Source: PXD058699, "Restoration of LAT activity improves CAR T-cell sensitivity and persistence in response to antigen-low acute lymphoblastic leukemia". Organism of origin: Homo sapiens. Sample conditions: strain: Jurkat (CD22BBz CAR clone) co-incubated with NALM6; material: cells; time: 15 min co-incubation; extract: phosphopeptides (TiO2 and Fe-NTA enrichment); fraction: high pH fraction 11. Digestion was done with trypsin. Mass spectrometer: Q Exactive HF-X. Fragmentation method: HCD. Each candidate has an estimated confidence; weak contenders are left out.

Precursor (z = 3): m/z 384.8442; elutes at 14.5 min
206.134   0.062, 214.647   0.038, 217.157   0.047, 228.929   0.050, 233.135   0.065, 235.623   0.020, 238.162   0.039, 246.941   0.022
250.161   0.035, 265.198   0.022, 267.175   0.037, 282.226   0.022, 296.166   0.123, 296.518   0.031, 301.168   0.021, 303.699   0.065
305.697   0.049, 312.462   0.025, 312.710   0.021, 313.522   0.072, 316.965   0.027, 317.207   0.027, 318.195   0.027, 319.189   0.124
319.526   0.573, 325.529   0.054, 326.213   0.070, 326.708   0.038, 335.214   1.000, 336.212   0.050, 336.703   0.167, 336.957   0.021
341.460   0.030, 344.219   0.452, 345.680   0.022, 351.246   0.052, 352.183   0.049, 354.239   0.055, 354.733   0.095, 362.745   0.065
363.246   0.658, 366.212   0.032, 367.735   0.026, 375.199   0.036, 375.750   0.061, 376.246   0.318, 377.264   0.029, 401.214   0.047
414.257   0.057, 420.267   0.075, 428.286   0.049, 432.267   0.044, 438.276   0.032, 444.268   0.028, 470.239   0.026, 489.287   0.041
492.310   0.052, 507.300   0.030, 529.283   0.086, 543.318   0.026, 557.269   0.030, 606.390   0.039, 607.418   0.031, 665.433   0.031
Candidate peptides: {"S(ph)R(+6)S(ph)IDK(+4)DR(+6)": "30%"}
Neutral mass: 1151.511 Da
Fragment annotation: 296.166 = y2; 428.286 = y3; 214.647 = y3^2; 543.318 = y4; 206.134 = y3-NH3^2; 444.268 = y7-H3PO4^2; 352.183 = precursor-H3PO4^3